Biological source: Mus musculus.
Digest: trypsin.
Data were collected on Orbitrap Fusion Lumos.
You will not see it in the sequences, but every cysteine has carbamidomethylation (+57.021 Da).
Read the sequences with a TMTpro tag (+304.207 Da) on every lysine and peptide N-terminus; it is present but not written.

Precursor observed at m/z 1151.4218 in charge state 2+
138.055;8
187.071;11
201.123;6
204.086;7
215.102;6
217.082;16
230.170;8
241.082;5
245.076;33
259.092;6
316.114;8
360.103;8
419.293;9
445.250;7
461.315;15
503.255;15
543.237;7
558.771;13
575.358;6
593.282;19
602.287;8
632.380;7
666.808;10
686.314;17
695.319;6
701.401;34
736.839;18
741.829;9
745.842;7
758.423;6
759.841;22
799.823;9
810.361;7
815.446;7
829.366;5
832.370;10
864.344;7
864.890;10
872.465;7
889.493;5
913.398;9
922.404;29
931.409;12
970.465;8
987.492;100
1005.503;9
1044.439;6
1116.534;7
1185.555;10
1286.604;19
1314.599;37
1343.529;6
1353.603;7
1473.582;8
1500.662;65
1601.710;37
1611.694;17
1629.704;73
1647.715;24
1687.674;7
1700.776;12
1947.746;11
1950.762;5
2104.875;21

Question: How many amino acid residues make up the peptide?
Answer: Residue count: 19.

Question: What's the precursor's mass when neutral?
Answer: First m/z − 1.00728, then × 2: 2300.829 Da.

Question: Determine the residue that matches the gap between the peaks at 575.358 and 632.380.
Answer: The residue matching the gap of 57.022 is glycine (G), residue mass 57.021.

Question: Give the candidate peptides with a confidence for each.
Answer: RGGGS[Phospho]GGGDES[Phospho]EGEEVDED
How sure: 99%

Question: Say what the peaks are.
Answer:
mz,ion
245.076,y2-H2O
316.114,int EGE
360.103,y3-H2O
461.315,b1
543.237,b9++
558.771,b10-H3PO4++
575.358,b3
632.380,b4
701.401,b5-H3PO4
758.423,b6-H3PO4
799.823,b14-H3PO4++
815.446,b7-H3PO4
864.344,b15-H3PO4++
872.465,b8-H3PO4
987.492,b9-H3PO4
1116.534,b10-H3PO4